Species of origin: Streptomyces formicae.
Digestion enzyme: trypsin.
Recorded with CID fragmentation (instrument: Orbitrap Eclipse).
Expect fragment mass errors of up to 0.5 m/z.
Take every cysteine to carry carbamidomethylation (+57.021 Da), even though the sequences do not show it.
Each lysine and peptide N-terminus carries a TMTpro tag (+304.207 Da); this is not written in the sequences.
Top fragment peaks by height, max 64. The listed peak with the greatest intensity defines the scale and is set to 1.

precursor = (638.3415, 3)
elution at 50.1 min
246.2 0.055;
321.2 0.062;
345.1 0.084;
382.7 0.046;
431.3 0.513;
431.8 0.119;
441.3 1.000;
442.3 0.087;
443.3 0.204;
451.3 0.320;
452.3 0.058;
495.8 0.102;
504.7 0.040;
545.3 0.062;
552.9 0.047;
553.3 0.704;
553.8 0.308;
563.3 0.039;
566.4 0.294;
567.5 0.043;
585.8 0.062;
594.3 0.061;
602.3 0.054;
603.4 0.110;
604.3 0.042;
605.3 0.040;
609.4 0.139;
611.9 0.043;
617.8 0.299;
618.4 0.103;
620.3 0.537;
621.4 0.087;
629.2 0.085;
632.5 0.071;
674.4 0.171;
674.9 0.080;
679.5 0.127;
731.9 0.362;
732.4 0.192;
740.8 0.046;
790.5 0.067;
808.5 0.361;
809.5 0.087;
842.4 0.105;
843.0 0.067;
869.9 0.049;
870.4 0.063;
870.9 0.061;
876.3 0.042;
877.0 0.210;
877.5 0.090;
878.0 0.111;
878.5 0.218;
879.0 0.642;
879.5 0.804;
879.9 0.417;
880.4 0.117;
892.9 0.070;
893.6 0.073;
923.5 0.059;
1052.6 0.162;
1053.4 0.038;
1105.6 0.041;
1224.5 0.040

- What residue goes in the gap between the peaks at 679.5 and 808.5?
  A difference of 129.0 is observed; it matches glutamate (E), residue mass 129.0.

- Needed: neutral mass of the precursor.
  1912.003 Da, found by subtracting 1.00728 from the m/z and multiplying the difference by 3.

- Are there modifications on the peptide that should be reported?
  No, there is none to report.

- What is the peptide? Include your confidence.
  RVEGDEDELDK
Certainty: very strong, 99%

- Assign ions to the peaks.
  553.3 -> b7^2, 431.3 -> b5^2, 731.9 -> b10^2, 808.5 -> y4, 451.3 -> y1, 617.8 -> b8^2, 566.4 -> y2, 674.4 -> b9^2, 1052.6 -> y6, 679.5 -> y3, 495.8 -> b6^2, 809.5 -> y4 13C, 345.1 -> b3^2, 790.5 -> y4-H2O, 923.5 -> y5, 452.3 -> y1 13C, 567.5 -> y2 13C, 1105.6 -> b7, 1224.5 -> y8, 1053.4 -> y6 13C

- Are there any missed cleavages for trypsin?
  1 skipped, after R1.

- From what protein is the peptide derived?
  S-adenosylmethionine synthase (metK, A0A291Q450), residues 114 to 124.

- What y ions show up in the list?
  y1, y2, y3, y4, y5, y6 and y8.